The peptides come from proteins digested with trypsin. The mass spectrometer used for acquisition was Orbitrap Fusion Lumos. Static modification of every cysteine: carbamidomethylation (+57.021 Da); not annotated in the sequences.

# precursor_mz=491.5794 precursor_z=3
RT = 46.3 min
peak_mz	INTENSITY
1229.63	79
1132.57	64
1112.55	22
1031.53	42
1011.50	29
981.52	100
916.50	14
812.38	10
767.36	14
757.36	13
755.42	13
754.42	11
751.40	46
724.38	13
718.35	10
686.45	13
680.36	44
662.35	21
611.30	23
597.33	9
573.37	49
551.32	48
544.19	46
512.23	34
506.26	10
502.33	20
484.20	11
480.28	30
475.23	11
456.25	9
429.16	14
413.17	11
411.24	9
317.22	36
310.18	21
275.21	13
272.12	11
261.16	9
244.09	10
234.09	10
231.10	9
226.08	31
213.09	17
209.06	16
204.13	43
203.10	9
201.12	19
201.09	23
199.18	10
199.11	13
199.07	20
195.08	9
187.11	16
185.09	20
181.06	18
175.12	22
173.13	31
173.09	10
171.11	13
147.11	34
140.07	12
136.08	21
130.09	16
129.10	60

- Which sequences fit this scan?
  ENPTDDDIANLKK (confident)

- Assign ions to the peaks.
  y11+ 1229.63
y10+ 1132.57
y1-H2O+ 129.10
y5+ 573.37
int(PTDDD) 544.19
y9+ 1031.53
y1+ 147.11
b2-H2O+ 226.08
y4+ 502.33
y1-NH3+ 130.09
int(PTDD) 429.16
y8+ 916.50
y6+ 686.45
y2+ 275.21
b2+ 244.09
Likely also present: ETAEAYLGK [z=2] - y2+ 204.13, b2+ 231.10, y3+ 317.22, y4+ 480.28, y5+ 551.32, y6+ 680.36, y7+ 751.40